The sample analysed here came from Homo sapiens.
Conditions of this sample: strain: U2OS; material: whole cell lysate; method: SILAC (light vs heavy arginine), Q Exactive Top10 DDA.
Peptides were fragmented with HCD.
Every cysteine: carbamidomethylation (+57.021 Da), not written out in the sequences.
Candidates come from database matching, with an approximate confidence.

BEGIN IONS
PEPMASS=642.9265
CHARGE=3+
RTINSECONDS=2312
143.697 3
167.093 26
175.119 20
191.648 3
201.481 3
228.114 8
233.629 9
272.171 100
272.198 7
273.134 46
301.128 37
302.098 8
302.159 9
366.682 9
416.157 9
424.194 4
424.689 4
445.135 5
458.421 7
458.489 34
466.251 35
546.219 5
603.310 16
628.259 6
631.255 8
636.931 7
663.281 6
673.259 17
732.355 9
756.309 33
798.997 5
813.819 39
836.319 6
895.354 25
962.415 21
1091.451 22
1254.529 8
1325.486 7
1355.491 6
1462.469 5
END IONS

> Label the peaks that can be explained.
466.251 → y4
233.629 → y4++
603.310 → y5 +H
302.159 → y5++
732.355 → y6 +E
366.682 → y6++
424.194 → y7++ +D
962.415 → y8 +D
1091.451 → y9 +E
1254.529 → y10 +Y
663.281 → y11++ +A
756.309 → y13++ +GE
813.819 → y14++ +N(deam)
895.354 → y15++ +Y
301.128 → b2 +HY
416.157 → b3 +N(deam)
673.259 → b6 +GEA
836.319 → b7 +Y
273.134 → a2
636.931 → precursor-H2O+++
302.098 → int(N(deam)GE)

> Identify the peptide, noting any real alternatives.
HYN(deam)GEAYEDDEHHPRG (confident, 99%)

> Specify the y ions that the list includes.
y4, y5, y6, y7, y8, y9, y10, y11, y13, y14 and y15.

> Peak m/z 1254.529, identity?
m/z: 1254.529 | Ion: y10 | Description: the last 10 residues (YEDDEHHPRG), charge 1+

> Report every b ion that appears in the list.
b2, b3, b6 and b7.